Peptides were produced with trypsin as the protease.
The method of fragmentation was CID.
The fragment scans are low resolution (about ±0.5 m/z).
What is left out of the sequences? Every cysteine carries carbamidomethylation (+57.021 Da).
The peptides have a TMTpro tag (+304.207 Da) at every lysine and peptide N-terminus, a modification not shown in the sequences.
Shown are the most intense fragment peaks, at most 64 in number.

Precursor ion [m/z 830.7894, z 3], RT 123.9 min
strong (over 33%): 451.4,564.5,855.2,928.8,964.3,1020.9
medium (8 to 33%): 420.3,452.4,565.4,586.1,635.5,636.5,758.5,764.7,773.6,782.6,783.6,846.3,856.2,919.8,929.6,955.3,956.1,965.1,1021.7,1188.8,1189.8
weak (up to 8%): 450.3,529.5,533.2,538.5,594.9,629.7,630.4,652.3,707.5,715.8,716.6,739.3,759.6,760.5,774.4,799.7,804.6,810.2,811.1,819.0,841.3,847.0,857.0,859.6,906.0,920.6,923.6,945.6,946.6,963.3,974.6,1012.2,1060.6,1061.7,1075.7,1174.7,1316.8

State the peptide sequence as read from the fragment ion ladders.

Neutral precursor mass: 2489.346 Da, from m/z 830.7894 at charge 3+.

Series: y; read from: C-terminus; start: water plus a proton (19.018):
y1 451.4: +432.4 = K(+304.21)
y2 564.5: +113.1 = L/I
y3 635.5: +71.0 = A
y4 782.6: +147.1 = F
y5 945.6: +163.0 = Y
y6 1060.6: +115.0 = D
y7 1174.7: +114.1 = N
Last y ion to whole peptide (MH+): 1315.7 = a gap (residues unknown)

Reading from the N-terminal end, the b series starts at a proton (1.007):
b1 420.3: +419.3 = D with the terminal +304.21
b3 630.4: +210.1 = perhaps L/I + P (order unknown)
b4 758.5: +128.1 = Q
b5 859.6: +101.1 = T
b6 974.6: +115.0 = D
b7 1075.7: +101.1 = T
b8 1188.8: +113.1 = L/I
b9 1316.8: +128.0 = Q

Reading, N- to C-terminus: D(210.1 Da)QTDTLQNDYFALK (unresolved stretches are given as masses). L = Leu or Ile.

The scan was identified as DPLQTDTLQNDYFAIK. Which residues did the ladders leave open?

PL weighs 210.137, for the gap of 210.1.
Total: 2489.330 Da calculated, 2489.346 Da from the precursor.

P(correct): 99%
Fragment ions:
- y1, 451.4
- y2, 564.5
- y3, 635.5
- y4, 782.6
- y5, 945.6
- y6, 1060.6
- y7, 1174.7
- b1, 420.3
- b3, 630.4
- b4, 758.5
- b5, 859.6
- b6, 974.6
- b7, 1075.7
- b8, 1188.8
- b8^2, 594.9
- b9, 1316.8
- b11^2, 773.6
- b12^2, 855.2
- b13^2, 928.8
- b14^2, 964.3
- b15^2, 1020.9
- b8-H2O^2, 586.1
- y1 isotope, 452.4
- y2 isotope, 565.4
- y3 isotope, 636.5
- b4 isotope, 759.6
- y4 isotope, 783.6
- y6 isotope, 1061.7
- b8 isotope, 1189.8